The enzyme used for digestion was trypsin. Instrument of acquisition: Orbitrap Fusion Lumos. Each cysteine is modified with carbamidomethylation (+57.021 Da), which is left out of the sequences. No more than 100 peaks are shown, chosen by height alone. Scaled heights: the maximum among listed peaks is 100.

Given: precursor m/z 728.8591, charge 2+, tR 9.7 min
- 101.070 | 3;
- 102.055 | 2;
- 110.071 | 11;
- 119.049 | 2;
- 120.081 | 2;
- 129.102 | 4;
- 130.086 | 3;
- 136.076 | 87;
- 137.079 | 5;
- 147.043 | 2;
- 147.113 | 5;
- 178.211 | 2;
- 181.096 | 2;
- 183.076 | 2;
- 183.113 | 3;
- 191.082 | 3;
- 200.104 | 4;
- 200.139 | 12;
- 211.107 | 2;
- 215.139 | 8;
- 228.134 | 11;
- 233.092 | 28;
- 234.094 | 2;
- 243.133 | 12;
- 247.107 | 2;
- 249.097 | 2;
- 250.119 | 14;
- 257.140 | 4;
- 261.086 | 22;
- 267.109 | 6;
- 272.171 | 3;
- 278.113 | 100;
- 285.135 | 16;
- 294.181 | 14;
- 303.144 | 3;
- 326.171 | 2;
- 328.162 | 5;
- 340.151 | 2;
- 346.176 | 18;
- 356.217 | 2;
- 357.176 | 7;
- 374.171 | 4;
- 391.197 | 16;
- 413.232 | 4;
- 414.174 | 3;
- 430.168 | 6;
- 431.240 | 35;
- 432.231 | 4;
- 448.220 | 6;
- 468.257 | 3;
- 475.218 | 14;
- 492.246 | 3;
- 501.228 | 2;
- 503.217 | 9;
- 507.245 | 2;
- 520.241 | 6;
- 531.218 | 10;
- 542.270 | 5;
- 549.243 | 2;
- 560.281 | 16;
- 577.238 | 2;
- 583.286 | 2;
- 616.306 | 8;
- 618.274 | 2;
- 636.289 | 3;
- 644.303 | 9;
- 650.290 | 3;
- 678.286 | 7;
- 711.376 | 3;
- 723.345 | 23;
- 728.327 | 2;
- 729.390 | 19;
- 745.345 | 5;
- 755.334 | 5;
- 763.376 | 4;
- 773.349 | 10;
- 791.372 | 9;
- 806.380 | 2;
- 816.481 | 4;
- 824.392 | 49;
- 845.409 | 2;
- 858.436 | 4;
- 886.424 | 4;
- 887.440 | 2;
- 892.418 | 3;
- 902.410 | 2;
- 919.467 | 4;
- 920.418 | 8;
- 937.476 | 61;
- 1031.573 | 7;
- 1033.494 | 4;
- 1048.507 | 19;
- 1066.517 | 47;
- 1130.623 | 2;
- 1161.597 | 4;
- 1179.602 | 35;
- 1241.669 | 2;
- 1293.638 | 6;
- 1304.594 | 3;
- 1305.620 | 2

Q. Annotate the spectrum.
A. 147.113 = y1, 294.181 = y2, 431.240 = y3, 560.281 = y4, 723.345 = y5, 824.392 = y6, 937.476 = y7, 1066.517 = y8, 1179.602 = y9, 1293.638 = y10, 278.113 = b2, 391.197 = b3, 520.241 = b4, 129.102 = y1-H2O, 130.086 = y1-NH3, 413.232 = y3-H2O, 542.270 = y4-H2O, 806.380 = y6-H2O, 919.467 = y7-H2O, 1048.507 = y8-H2O, 1161.597 = y9-H2O, 261.086 = b2-NH3, 374.171 = b3-NH3, 503.217 = b4-NH3, 250.119 = a2, 492.246 = a4, 200.139 = internal NL-CO, 215.139 = internal LT, 228.134 = internal NL, 243.133 = internal LE, 249.097 = internal EH-H2O, 257.140 = internal HF-CO, 267.109 = internal EH, 285.135 = internal HF, 356.217 = internal LEL, 357.176 = internal NLE, 414.174 = internal EHF, 507.245 = internal ELTY, 531.218 = internal TYEH, 577.238 = internal YEHF, 102.055 = imm. E, 110.071 = imm. H, 120.081 = imm. F, 136.076 = imm. Y, 137.079 = imm. Y isotope

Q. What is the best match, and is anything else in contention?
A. YNLELTYEHFK
Estimated confidence: secure

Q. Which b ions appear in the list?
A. b2, b3 and b4.